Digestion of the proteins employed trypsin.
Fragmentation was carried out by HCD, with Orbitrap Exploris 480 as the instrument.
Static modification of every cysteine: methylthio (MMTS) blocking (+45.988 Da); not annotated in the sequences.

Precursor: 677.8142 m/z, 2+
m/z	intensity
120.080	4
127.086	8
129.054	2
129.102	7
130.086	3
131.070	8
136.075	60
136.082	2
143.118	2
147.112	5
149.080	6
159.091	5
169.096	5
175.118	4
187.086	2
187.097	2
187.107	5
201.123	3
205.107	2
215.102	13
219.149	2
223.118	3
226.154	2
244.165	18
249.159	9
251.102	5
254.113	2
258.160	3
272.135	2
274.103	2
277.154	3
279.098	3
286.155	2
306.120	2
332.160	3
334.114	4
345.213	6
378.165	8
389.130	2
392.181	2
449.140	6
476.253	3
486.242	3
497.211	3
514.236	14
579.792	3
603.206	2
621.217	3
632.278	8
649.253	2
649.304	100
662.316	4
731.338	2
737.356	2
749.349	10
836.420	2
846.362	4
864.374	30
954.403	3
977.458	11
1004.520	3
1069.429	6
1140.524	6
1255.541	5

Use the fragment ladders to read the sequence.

Neutral precursor mass: 1353.614 Da, from m/z 677.8142 at charge 2+.

y series, read from the C-terminus, beginning at water plus a proton (19.018):
y1 147.112: +128.094 = K
y2 244.165: +97.053 = P
y3 345.213: +101.048 = T
y4 476.253: +131.040 = M
y(n) 662.316: +186.063 = a mass that would fit W, or A + D, or E + G
y(n) 749.349: +87.033 = S
y(n) 864.374: +115.025 = D
y(n) 977.458: +113.084 = L/I
y(n) 1140.524: +163.066 = Y
y(n) 1255.541: +115.017 = D
Gap from the last y ion to MH+: 99.08 = V

The b ions, taken from the N-terminus, build up from a proton (1.007):
b2 215.102: +214.095 = a mass that would fit D + V
b3 378.165: +163.063 = Y

Putting the steps together: VDYLDS[186.063]MTPK. This is not a full sequence. I and L are not distinguished.

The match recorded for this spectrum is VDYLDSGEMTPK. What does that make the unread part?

The gap of 186.063 is GE, calculated 186.064.
The whole peptide comes to 1353.612 Da, against 1353.614 measured.

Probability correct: 0.99
Matched peaks:
m/z 129.102: y1-H2O
m/z 130.086: y1-NH3
m/z 136.075: Imm-Y
m/z 147.112: y1
m/z 187.107: a2
m/z 215.102: b2
m/z 226.154: y2-H2O
m/z 244.165: y2
m/z 249.159: int. YL-CO
m/z 251.102: int. DY-CO
m/z 274.103: int. SGE
m/z 277.154: int. YL
m/z 279.098: int. DY
m/z 345.213: y3
m/z 378.165: b3
m/z 389.130: int. DSGE
m/z 392.181: int. DYL
m/z 476.253: y4
m/z 662.316: y6
m/z 731.338: y7-H2O
m/z 749.349: y7
m/z 846.362: y8-H2O
m/z 864.374: y8
m/z 977.458: y9
m/z 1140.524: y10
m/z 1255.541: y11